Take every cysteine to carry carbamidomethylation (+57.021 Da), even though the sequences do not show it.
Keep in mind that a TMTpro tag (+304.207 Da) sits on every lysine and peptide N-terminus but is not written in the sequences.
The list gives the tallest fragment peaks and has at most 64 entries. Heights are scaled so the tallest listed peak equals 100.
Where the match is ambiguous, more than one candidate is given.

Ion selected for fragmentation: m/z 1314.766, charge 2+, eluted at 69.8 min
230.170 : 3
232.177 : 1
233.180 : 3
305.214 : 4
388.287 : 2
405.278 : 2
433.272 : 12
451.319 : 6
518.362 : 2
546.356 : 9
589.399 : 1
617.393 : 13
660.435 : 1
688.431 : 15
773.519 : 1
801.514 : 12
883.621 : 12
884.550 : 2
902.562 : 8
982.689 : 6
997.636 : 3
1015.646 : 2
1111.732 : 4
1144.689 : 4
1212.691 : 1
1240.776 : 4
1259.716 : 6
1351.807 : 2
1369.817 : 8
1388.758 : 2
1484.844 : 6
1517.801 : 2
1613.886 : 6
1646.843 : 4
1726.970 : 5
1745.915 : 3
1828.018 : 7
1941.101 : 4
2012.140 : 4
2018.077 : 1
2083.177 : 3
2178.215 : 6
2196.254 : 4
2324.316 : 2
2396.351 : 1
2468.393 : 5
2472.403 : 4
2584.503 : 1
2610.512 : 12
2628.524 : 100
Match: QLAALTLEDEEEVKK
Assignment confidence: 0.99
Modifications: only the fixed ones | Theoretical neutral mass: 2627.5203 Da | Explained intensity: 89% | Backbone bonds with an ion: 14 of 14 | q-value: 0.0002 | Protein match: 1-phosphatidylinositol 4,5-bisphosphate phosphodiesterase beta-1 (Plcb1, P10687) | Location: 826-840 | Neutral mass: 2627.517 Da
Explained peaks: 2628.524 (p), 688.431 (b4), 617.393 (b3), 801.514 (b5), 433.272 (b1), 883.621 (y2), 546.356 (b2), 1369.817 (y6), 902.562 (b6), 1828.018 (y10), 451.319 (y1), 2178.215 (b14), 1259.716 (b9), 982.689 (y3), 1484.844 (y7), 1613.886 (y8), 1726.970 (y9), 1111.732 (y4), 1144.689 (b8), 2012.140 (y12), 1941.101 (y11), 305.214 (whole tag), 2196.254 (y14), 1646.843 (b12), 1240.776 (y5), 1745.915 (b13), 2083.177 (y13), 997.636 (b7-H2O), 1015.646 (b7), 884.550 (b6-H2O), 1517.801 (b11), 1388.758 (b10), 405.278 (a1), 518.362 (a2), 1351.807 (y6-H2O), 773.519 (a5), 589.399 (a3), 660.435 (a4)

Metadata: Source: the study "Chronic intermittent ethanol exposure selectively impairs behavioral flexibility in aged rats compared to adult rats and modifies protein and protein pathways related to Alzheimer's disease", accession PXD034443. Species: Rattus norvegicus. Sample conditions: material: hippocampus; time: aged (70 weeks old at start); tmt mix: ethanol gavage and water gavage rats; fraction: 24. For digestion, trypsin was used. Which instrument? Q Exactive HF.